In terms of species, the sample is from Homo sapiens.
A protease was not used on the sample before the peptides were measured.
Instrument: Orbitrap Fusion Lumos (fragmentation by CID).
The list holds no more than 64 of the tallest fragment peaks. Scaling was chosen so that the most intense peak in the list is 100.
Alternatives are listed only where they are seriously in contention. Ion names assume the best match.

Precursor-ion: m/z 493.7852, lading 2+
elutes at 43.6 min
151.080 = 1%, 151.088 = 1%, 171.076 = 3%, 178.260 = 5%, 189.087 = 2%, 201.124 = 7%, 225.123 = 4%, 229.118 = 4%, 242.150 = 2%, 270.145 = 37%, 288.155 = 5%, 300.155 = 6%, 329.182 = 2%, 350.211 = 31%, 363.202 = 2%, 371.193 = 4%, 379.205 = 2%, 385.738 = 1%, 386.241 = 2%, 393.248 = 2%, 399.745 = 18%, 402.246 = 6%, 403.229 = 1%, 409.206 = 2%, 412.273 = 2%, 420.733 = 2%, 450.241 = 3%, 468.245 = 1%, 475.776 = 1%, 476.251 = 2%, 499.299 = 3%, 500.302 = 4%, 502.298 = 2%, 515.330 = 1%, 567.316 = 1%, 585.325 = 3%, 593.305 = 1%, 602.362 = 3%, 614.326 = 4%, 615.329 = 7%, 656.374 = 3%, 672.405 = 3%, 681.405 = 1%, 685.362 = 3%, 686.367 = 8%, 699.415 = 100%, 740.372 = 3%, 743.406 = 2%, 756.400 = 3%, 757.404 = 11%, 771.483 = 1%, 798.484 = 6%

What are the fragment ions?
y6 (699.415); b3-H2O (270.145); y6²⁺ (350.211); y7²⁺ (399.745); internal TV (201.124); y7 (798.484); y3 (402.246); b3 (288.155); b6 (585.325); b2-H2O (171.076); y5 (602.362); b2 (189.087); b6-H2O (567.316); y6-H2O (681.405); y4 (515.330)

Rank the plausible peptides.
STVPSILNR (prob. 99%)
Another precursor seems to contribute: DLAADPLNR [z=2] - b2 (229.118); b3 (300.155); b4 (371.193); y4 (499.299); y5 (614.326); y6 (685.362); y7 (756.400)